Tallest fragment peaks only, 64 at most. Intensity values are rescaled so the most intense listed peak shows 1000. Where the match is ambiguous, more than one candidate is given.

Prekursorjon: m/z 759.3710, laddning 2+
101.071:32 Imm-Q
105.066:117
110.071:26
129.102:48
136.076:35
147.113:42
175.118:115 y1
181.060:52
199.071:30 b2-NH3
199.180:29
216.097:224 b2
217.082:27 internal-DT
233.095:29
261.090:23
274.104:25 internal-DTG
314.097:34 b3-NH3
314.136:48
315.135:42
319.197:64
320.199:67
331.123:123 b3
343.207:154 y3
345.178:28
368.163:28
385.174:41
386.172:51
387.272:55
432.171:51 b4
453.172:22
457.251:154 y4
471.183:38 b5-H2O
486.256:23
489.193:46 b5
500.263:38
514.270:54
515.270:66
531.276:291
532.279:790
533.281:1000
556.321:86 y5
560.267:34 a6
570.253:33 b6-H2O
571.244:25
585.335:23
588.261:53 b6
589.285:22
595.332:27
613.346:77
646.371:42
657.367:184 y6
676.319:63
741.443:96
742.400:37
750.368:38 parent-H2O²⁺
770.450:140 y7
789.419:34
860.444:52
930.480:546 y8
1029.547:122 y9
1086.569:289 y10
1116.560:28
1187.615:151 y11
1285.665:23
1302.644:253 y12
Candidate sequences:
* SQDTGVC(+57.02)LTVNPAR (99%)
PTMs: carbamidomethylation on C7 | Intensity explained: 45% | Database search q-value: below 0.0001 | Observed mass: 1516.727 Da | Order not fixed by the main ion series: S1-Q2, P12-A13

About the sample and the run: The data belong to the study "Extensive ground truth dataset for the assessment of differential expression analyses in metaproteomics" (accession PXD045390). Protease for the digest: trypsin. Setup: Orbitrap Exploris 480, HCD.